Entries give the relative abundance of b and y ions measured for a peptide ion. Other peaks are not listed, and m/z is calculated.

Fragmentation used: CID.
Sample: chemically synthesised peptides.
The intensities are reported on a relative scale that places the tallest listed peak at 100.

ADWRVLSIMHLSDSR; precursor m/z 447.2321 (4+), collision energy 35
#1 187.071: 4 b2
#2 262.151: 8 y2
#3 314.664: 2 b5++
#4 349.175: 2 y9+++
#5 357.680: 23 y6++
#6 371.206: 13 b6++
#7 414.722: 1 b7++
#8 423.200: 5 y7++
#9 464.210: 2 y4
#10 471.926: 4 y12+++
#11 479.742: 5 y8++
#12 508.926: 2 b13+++
#13 529.252: 2 b4
#14 533.952: 100 y13+++
#15 572.295: 25 y14+++
#16 577.294: 1 y5
#17 579.800: 4 y10++
#18 605.313: 1 b10++
#19 628.320: 3 b5
#20 629.335: 2 y11++

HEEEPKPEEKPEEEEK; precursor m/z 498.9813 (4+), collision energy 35
#1 267.109: 8 b2
#2 267.624: 1 y4++
#3 276.155: 10 y2
#4 375.674: 2 b6++
#5 380.672: 15 y6++
#6 396.151: 4 b3
#7 415.194: 15 y10+++
#8 444.719: 2 y7++
#9 457.893: 1 y11+++
#10 487.228: 2 b12+++
#11 488.722: 7 b8++
#12 490.244: 62 y12+++
#13 509.240: 3 y8++
#14 525.194: 45 b4
#15 530.242: 1 b13+++
#16 534.241: 2 y4
#17 553.243: 6 b9++
#18 573.762: 31 y9++
#19 576.272: 3 y14+++
#20 616.271: 8 b15+++
#21 617.291: 13 b10++
#22 619.286: 6 y15+++
#23 622.247: 100 b5
#24 663.283: 2 y5
#25 734.862: 1 y12++
#26 750.342: 5 b6
#27 760.336: 12 y6
#28 1017.474: 2 y8

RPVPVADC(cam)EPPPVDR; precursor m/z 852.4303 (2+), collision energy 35
#1 254.161: 2 b2
#2 353.230: 2 b3
#3 405.211: 1 y7++
#4 486.267: 5 y4
#5 549.351: 1 b5
#6 561.274: 1 b10++
#7 583.320: 2 y5
#8 620.388: 6 b6
#9 658.327: 1 b12++
#10 676.319: 4 y12++
#11 680.373: 100 y6
#12 725.853: 2 y13++
#13 735.415: 62 b7
#14 809.415: 5 y7
#15 895.445: 3 b8
#16 969.446: 56 y8
#17 1024.488: 88 b9
#18 1084.473: 5 y9
#19 1121.541: 2 b10
#20 1155.510: 3 y10
#21 1351.631: 5 y12
#22 1450.699: 4 y13
#23 1529.742: 23 b14
#24 1547.752: 9 y14

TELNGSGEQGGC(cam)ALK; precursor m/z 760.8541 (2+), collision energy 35
#1 231.098: 7 b2
#2 260.197: 3 y2
#3 331.234: 6 y3
#4 344.182: 9 b3
#5 458.225: 10 b4
#6 491.265: 5 y4
#7 503.735: 1 y10++
#8 515.246: 3 b5
#9 532.245: 4 y11++
#10 548.286: 8 y5
#11 589.267: 11 y12++
#12 602.278: 5 b6
#13 605.308: 36 y6
#14 645.809: 100 y13++
#15 659.299: 2 b7
#16 710.330: 2 y14++
#17 733.366: 29 y7
#18 788.342: 5 b8
#19 862.409: 11 y8
#20 916.401: 8 b9
#21 919.430: 50 y9
#22 973.422: 4 b10
#23 1006.462: 21 y10
#24 1030.444: 3 b11
#25 1063.484: 47 y11
#26 1177.527: 34 y12
#27 1190.474: 4 b12
#28 1261.511: 5 b13
#29 1290.611: 9 y13
#30 1374.595: 18 b14

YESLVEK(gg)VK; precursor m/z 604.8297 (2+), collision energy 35
#1 246.181: 3 y2
#2 293.113: 38 b2
#3 358.719: 1 y5++
#4 380.145: 13 b3
#5 458.777: 8 y7++
#6 488.319: 18 y3
#7 493.229: 5 b4
#8 523.298: 3 y8++
#9 592.298: 9 b5
#10 617.362: 58 y4
#11 716.430: 57 y5
#12 721.340: 3 b6
#13 829.514: 18 y6
#14 916.546: 100 y7
#15 963.478: 5 b7
#16 1045.589: 3 y8
#17 1062.547: 15 b8

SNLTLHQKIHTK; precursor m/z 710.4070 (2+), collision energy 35
#1 202.082: 3 b2
#2 248.160: 14 y2
#3 315.166: 8 b3
#4 385.219: 37 y3
#5 416.214: 15 b4
#6 446.262: 11 y7++
#7 498.303: 27 y4
#8 502.804: 8 y8++
#9 518.301: 2 b9++
#10 529.298: 10 b5
#11 553.327: 28 y9++
#12 586.830: 79 b10++
#13 609.870: 41 y10++
#14 626.398: 34 y5
#15 637.354: 67 b11++
#16 666.357: 48 b6
#17 754.457: 34 y6
#18 794.416: 37 b7
#19 891.516: 100 y7
#20 922.510: 33 b8
#21 1004.600: 30 y8
#22 1035.595: 41 b9
#23 1105.648: 23 y9
#24 1172.653: 41 b10
#25 1218.732: 3 y10
#26 1273.701: 4 b11

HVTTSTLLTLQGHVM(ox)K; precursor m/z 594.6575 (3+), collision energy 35
#1 197.112: 1 y3++
#2 237.135: 16 b2
#3 294.148: 8 y2
#4 338.182: 1 b3
#5 358.181: 4 y6++
#6 370.701: 2 b7++
#7 393.217: 7 y3
#8 414.723: 9 y7++
#9 427.243: 5 b8++
#10 439.230: 1 b4
#11 465.247: 13 y8++
#12 477.766: 15 b9++
#13 521.789: 9 y9++
#14 526.262: 3 b5
#15 530.276: 16 y4
#16 534.308: 2 b10++
#17 578.331: 4 y10++
#18 587.297: 26 y5
#19 627.310: 13 b6
#20 672.371: 4 y12++
#21 695.378: 14 b13++
#22 715.356: 24 y6
#23 722.895: 6 y13++
#24 740.394: 21 b7
#25 744.912: 16 b14++
#26 773.419: 100 y14++
#27 818.430: 20 b15++
#28 822.953: 23 y15++
#29 828.440: 15 y7
#30 853.478: 14 b8
#31 929.487: 21 y8
#32 954.525: 7 b9
#33 1042.571: 7 y9
#34 1067.609: 1 b10
#35 1195.668: 1 b11
#36 1252.690: 3 b12